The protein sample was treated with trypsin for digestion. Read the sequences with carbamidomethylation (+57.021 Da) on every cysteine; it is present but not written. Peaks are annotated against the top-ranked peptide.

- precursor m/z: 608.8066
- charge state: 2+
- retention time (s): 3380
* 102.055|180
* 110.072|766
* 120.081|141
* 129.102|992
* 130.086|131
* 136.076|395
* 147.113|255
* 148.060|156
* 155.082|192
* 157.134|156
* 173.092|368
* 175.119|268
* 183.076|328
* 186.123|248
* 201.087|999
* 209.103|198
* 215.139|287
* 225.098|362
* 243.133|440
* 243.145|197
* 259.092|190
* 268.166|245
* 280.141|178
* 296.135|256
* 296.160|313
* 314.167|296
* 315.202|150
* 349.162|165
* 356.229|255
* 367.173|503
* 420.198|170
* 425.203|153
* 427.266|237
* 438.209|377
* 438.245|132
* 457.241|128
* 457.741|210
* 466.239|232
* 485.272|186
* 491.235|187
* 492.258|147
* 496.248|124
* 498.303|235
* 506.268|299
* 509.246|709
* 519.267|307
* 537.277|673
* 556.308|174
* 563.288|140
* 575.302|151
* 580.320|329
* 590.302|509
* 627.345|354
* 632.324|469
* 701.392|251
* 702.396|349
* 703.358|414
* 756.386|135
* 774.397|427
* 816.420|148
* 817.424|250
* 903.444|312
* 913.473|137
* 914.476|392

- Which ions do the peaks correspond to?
    148.060 y1
  575.302 y5
  632.324 y6
  703.358 y7
  774.397 y8
  903.444 y9
  201.087 b2
  314.167 b3
  259.092 y2-H2O
  756.386 y8-H2O
  183.076 b2-H2O
  296.160 b3-H2O
  425.203 b4-H2O
  102.055 a1
  173.092 a2
  243.145 int(GGK)
  356.229 int(GGKI)

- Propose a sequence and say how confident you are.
  1. EAIEAAGGKIEE [99%]